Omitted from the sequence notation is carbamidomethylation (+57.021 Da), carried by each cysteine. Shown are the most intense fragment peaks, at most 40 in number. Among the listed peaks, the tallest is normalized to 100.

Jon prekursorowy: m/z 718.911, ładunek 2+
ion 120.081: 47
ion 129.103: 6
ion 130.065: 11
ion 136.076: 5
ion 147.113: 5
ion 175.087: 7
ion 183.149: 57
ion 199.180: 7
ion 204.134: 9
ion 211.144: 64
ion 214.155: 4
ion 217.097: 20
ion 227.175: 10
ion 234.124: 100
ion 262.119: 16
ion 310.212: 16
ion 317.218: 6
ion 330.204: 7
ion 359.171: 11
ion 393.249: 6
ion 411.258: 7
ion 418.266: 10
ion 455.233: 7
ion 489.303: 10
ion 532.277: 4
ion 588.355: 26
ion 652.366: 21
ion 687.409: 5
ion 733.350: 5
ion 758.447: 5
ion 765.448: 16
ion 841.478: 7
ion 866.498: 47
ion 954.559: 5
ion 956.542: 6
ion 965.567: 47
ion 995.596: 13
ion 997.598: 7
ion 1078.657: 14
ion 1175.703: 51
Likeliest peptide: NFPLVTLYATLGK (prob. 99%)
Matched intensity: 83%
Bonds covered: 11 of 12
Observed mass: 1435.807 Da
Marked peaks:
imm F: 120.081
y1-H2O: 129.103
imm Y: 136.076
y1: 147.113
int. PL-CO: 183.149
y2: 204.134
int. PL: 211.144
a2: 234.124
b2: 262.119
int. PLV: 310.212
y3: 317.218
b3: 359.171
int. PLVT: 411.258
y4: 418.266
b4-NH3: 455.233
y5: 489.303
y11++: 588.355
y6: 652.366
int. PLVTLY: 687.409
y7: 765.448
y8: 866.498
y9: 965.567
y10: 1078.657
y11: 1175.703

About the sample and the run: The analysed material came from Homo sapiens. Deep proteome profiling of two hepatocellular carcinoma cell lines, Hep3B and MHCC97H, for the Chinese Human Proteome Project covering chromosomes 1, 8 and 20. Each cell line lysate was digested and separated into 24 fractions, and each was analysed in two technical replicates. Fragmentation = HCD.